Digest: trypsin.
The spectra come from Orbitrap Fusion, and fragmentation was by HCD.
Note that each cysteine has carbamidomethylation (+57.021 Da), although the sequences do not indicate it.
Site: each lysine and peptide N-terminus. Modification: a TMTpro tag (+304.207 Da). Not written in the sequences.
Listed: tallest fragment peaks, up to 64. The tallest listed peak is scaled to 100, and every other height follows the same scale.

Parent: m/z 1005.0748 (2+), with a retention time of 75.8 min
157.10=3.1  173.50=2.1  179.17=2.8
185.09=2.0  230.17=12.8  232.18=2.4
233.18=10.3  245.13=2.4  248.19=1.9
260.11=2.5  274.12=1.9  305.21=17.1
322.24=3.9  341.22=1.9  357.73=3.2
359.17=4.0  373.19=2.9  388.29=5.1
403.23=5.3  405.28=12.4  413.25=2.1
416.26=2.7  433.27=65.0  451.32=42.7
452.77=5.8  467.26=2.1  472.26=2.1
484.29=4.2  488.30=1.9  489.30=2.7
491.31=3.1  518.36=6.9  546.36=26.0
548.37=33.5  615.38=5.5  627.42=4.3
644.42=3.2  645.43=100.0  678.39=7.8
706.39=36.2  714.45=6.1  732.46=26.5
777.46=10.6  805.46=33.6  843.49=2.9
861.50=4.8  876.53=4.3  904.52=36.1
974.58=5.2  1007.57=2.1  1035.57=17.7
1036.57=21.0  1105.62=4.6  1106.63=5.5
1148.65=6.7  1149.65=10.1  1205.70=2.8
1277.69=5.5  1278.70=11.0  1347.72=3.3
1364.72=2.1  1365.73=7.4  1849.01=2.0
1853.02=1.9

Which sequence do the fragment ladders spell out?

Precursor: m/z 1005.0748; charge: 2+; neutral mass: 2008.135 Da.

Series: y; read from: C-terminus; start: water plus a proton (19.018):
y1 451.32: +432.30 = K(+304.21)
y2 548.37: +97.05 = P
y3 645.43: +97.06 = P
y4 732.46: +87.03 = S
y5 861.50: +129.04 = E
y6 974.58: +113.08 = L/I
y7 1105.62: +131.04 = M
Difference between MH+ and the last y ion: 903.52 = unidentified residues

b series from the N-terminal end, starting value H+ (1.007):
b1 433.27: +432.26 = Q with the terminal +304.21
b2 546.36: +113.09 = L/I
b3 706.39: +160.03 = C(+57.02)
b4 805.46: +99.07 = V
b5 904.52: +99.06 = V
b6 1035.57: +131.05 = M
b7 1148.65: +113.08 = L/I
b8 1277.69: +129.04 = E
b9 1364.72: +87.03 = S
From the last b ion to the whole peptide (MH+ - H2O): 626.41 = unidentified residues

Calculated mass 2008.135 Da; matched peptide QICVVMLESPPK. The steps do not tell L from I, so the letters chosen there are not shown by the ladders.

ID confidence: 99%
Explained peaks: 157.10 = int. SP-CO, 185.09 = int. SP, 245.13 = int. ML, 260.11 = int. CV, 274.12 = int. IC, 305.21 = tag ion, 359.17 = int. CVV, 373.19 = int. ICV, 405.28 = a1, 433.27 = b1, 451.32 = y1, 472.26 = int. ICVV, 518.36 = a2, 546.36 = b2, 548.37 = y2, 627.42 = y3-H2O, 645.43 = y3, 678.39 = a3, 706.39 = b3, 714.45 = y4-H2O, 732.46 = y4, 777.46 = a4, 805.46 = b4, 843.49 = y5-H2O, 861.50 = y5, 876.53 = a5, 904.52 = b5, 974.58 = y6, 1007.57 = a6, 1035.57 = b6, 1036.57 = b6 iso1, 1105.62 = y7, 1106.63 = y7 iso1, 1148.65 = b7, 1277.69 = b8, 1364.72 = b9